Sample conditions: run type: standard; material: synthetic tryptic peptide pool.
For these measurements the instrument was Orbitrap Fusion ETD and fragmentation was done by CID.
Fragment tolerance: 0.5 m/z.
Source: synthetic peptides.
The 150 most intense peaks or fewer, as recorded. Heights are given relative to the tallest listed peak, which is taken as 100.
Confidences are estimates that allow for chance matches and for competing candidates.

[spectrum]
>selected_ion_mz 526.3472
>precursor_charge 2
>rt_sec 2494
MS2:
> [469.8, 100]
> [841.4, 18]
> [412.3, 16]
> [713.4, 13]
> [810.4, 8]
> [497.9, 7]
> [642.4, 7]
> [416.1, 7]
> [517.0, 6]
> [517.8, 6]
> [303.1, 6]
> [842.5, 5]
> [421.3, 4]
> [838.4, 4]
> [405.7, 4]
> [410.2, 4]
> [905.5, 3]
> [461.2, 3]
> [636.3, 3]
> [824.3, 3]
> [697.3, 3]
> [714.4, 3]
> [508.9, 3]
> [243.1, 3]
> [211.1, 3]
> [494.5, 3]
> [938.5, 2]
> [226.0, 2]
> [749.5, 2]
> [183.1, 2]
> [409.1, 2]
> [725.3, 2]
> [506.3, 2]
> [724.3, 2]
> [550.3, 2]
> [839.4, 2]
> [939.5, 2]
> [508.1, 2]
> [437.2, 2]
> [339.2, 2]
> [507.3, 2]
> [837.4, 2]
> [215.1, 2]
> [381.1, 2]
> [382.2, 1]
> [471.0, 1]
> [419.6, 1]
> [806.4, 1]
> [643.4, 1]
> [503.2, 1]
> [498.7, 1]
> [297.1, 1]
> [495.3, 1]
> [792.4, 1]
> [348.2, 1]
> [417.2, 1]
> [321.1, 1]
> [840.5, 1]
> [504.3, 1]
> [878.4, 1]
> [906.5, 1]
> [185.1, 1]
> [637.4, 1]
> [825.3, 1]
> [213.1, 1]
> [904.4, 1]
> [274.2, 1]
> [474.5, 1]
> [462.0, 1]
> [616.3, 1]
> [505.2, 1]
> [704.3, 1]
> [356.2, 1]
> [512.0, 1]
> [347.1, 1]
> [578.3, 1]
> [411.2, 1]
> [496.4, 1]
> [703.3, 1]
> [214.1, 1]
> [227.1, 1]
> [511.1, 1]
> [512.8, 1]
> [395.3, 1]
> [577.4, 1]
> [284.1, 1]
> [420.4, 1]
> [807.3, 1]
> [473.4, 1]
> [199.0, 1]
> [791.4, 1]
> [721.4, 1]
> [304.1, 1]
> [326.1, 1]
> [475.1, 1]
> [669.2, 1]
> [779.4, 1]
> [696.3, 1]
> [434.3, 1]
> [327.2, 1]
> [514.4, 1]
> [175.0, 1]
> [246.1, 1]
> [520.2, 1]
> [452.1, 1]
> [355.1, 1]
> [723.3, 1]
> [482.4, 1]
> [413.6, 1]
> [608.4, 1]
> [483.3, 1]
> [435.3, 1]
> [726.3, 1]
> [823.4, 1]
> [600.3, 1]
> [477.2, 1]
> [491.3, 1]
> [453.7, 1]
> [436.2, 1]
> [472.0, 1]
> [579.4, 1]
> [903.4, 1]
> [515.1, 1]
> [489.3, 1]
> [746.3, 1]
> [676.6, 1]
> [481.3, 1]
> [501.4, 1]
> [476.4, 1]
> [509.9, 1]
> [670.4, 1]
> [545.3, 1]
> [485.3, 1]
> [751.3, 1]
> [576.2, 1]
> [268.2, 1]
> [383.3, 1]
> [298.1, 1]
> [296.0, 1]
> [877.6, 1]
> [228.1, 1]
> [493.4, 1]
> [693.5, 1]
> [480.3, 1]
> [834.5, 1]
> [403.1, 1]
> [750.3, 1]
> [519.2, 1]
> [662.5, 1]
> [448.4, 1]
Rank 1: LPQALIIGVK, 50% / LPQAIIIGVK, 50%
Fragment assignments, taking the likeliest candidate: 183.1 a2; 211.1 b2; 303.1 y3; 410.2 b4; 411.2 b4 13C; 412.3 y8-18^2+; 416.1 y4; 417.2 y4 13C; 421.3 y8^2+; 469.8 y9^2+; 636.3 b6; 637.4 b6 13C; 642.4 y6; 643.4 y6 13C; 713.4 y7; 714.4 y7 13C; 749.5 b7; 750.3 b7 13C; 841.4 y8; 842.5 y8 13C; 905.5 b9; 906.5 b9 13C; 938.5 y9; 939.5 y9 13C